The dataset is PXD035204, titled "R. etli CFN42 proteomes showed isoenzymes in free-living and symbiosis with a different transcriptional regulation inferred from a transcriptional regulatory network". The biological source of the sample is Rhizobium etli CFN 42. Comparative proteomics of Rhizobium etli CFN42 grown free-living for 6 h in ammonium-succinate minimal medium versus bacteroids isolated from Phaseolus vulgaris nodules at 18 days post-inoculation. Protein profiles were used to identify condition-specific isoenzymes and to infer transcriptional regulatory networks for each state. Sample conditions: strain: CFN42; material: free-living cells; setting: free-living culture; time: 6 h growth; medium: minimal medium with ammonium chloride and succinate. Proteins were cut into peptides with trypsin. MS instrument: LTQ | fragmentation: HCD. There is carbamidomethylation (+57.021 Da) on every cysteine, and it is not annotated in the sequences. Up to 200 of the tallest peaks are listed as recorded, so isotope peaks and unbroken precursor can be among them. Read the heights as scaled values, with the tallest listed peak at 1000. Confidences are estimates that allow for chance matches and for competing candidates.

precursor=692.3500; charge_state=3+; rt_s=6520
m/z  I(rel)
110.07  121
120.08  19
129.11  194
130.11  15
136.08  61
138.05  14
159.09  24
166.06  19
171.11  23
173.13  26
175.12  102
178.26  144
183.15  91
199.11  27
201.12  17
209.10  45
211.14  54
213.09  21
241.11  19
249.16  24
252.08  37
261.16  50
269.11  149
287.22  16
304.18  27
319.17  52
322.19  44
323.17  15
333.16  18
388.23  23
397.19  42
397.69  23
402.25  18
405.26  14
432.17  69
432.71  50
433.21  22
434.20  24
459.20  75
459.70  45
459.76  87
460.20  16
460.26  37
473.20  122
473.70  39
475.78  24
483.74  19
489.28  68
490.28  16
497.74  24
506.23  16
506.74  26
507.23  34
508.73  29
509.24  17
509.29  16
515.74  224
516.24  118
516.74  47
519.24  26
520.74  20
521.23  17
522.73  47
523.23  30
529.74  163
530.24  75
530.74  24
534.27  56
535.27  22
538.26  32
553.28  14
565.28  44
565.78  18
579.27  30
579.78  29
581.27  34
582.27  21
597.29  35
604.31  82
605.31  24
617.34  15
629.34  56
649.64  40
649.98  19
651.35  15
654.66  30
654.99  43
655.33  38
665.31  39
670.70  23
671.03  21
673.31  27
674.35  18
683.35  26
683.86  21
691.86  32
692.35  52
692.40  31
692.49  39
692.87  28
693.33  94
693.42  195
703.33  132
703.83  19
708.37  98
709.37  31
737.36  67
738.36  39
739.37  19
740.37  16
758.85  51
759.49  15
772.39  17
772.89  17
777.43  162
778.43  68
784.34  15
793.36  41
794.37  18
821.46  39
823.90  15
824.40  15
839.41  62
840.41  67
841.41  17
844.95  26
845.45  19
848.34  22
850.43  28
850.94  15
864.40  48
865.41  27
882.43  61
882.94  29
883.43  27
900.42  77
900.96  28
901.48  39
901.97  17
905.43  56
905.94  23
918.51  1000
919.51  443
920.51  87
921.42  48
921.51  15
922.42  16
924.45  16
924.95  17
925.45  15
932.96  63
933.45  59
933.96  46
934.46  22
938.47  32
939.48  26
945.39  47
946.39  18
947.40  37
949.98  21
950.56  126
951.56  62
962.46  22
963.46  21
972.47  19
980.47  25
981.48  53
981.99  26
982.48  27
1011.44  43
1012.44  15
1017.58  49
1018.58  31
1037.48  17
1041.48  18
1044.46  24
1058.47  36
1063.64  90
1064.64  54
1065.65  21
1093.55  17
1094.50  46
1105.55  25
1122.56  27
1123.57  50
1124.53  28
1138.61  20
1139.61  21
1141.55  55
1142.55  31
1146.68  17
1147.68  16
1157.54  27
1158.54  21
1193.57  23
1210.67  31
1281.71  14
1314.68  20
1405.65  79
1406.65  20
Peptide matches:
#1 LPTGYM[Oxidation]QNHVPLGLYAER [99%]
Formula: C93H143N25O27S | Backbone bonds with an ion: 12 of 17 | Protein: Coproporphyrinogen-III oxidase (hemNf, Q2JYC8) | Protein positions: 328-345 | Protein's organism: Rhizobium etli
Assignments:
m/z 175.12: y1
m/z 538.26: y4
m/z 651.35: y5
m/z 708.37: y6
m/z 821.46: y7
m/z 918.51: y8
m/z 459.76: y8 2+
m/z 1017.58: y9
m/z 509.29: y9 2+
m/z 772.39: y13 2+
m/z 882.43: y15 2+
m/z 932.96: y16 2+
m/z 981.48: y17 2+
m/z 654.66: y17 3+
m/z 211.14: b2
m/z 921.42: b8
m/z 1058.47: b9
m/z 529.74: b9 2+
m/z 1157.54: b10
m/z 579.27: b10 2+
m/z 521.23: y4-NH3
m/z 901.48: y8-NH3
m/z 850.43: y15-CH4SO 2+
m/z 900.96: y16-CH4SO 2+
m/z 924.45: y16-NH3 2+
m/z 520.74: b9-H2O 2+
m/z 1093.55: b10-CH4SO
m/z 183.15: a2
m/z 692.35: p 3+
m/z 110.07: imm H
m/z 136.08: imm Y
m/z 460.26: y8 2+ 13C
m/z 530.24: b9 2+ 13C
m/z 530.74: b9 2+ 13C2
m/z 579.78: b10 2+ 13C
m/z 654.99: y17 3+ 13C
m/z 655.33: y17 3+ 13C2
m/z 709.37: y6 13C
m/z 772.89: y13 2+ 13C
m/z 850.94: y15-CH4SO 2+ 13C
m/z 882.94: y15 2+ 13C
m/z 883.43: y15 2+ 13C2
m/z 919.51: y8 13C
m/z 920.51: y8 13C2
m/z 921.51: y8 13C3
m/z 922.42: b8 13C
m/z 924.95: y16-NH3 2+ 13C
m/z 925.45: y16-NH3 2+ 13C2
m/z 933.45: y16 2+ 13C
m/z 933.96: y16 2+ 13C2
m/z 934.46: y16 2+ 13C3
m/z 1018.58: y9 13C
m/z 1158.54: b10 13C